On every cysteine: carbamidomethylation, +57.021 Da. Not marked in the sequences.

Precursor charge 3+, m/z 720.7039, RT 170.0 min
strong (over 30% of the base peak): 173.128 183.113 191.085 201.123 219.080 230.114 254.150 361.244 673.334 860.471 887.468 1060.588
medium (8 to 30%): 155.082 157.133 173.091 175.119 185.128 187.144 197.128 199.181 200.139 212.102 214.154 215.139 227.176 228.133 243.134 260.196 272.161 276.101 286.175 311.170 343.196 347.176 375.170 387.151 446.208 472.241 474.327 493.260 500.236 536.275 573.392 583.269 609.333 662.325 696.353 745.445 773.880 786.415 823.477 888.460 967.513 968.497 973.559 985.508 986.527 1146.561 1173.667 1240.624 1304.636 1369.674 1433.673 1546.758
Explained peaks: 173.128 = a2, 183.113 = b2-H2O, 201.123 = b2, 254.150 = b3-H2O, 260.196 = y2, 272.161 = b3, 286.175 = internal TAL, 343.196 = internal LTQ, 472.241 = internal TQLE, 536.275 = y4, 609.333 = y5-CH4SO, 673.334 = y5, 773.880 = y13 2+, 786.415 = y6, 887.468 = y7, 986.527 = y8, 1146.561 = y9, 1304.636 = y11, 1369.674 = y12-CH4SO, 1433.673 = y12, 1546.758 = y13
Match: VTALTQLESACVTIHEM[Oxidation]LK - secure, 99%
Modifications: oxidation on M17; Molecular formula: C92H158N24O31S2; Monoisotopic mass: 2159.0966 Da; Share of listed intensity explained: 37%; Bonds covered: 12 of 18; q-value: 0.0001; Observed mass: 2159.090 Da; Order not fixed by the main ion series: V1-T2, L4-Q6, S9-A10, E16-M17, L18-K19

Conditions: Sample: Taeniopygia guttata. Sample details: run type: fraction series; extract: RIPA buffer protein extract, SDS-PAGE in-gel tryptic digest. Enzymatic digestion was performed using trypsin. Fragmentation by HCD; spectra measured on Q Exactive.